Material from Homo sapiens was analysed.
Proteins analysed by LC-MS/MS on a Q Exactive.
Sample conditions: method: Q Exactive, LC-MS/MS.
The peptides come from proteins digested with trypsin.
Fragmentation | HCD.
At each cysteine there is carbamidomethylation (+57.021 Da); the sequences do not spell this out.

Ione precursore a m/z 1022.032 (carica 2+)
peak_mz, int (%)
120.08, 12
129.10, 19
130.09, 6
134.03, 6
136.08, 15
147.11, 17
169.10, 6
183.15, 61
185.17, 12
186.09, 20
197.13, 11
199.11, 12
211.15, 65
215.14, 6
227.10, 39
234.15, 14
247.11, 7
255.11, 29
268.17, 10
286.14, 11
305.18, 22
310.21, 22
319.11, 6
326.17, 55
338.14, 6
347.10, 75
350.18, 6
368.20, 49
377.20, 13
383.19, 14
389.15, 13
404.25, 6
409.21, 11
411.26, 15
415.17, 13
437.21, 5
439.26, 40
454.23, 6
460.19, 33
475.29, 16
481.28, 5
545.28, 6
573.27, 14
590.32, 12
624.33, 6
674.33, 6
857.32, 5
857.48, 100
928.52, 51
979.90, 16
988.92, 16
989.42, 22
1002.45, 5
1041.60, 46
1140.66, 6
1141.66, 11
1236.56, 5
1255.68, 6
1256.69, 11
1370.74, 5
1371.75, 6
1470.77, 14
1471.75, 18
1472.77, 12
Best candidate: AN(+0.98)CIITNDVLAPAVDAVASK - 0.99
Mods: deamidation on N2
Formula: C87H147N23O31S
Share of listed intensity explained: 44%
Backbone bonds with an ion: 15 of 19
From protein: Acyl-coenzyme A synthetase ACSM3, mitochondrial (ACSM3, Q53FZ2)
Residues: 168-187
Measured neutral mass: 2042.049 Da
What each peak is:
y1 147.11
y2 234.15
y3 305.18
y4 404.25
y5 475.29
y6 590.32
y9 857.48
y10 928.52
y11 1041.60
y12 1140.66
y13 1255.68
y15 1470.77
b3 347.10
b4 460.19
b5 573.27
b6 674.33
b9 1002.45
y1-H2O 129.10
y1-NH3 130.09
a3 319.11
a5 545.28
PAV internal 268.17
AVD internal 286.14
PAVD internal 383.19
N(+0.98)CI internal 389.15
PAVDA internal 454.23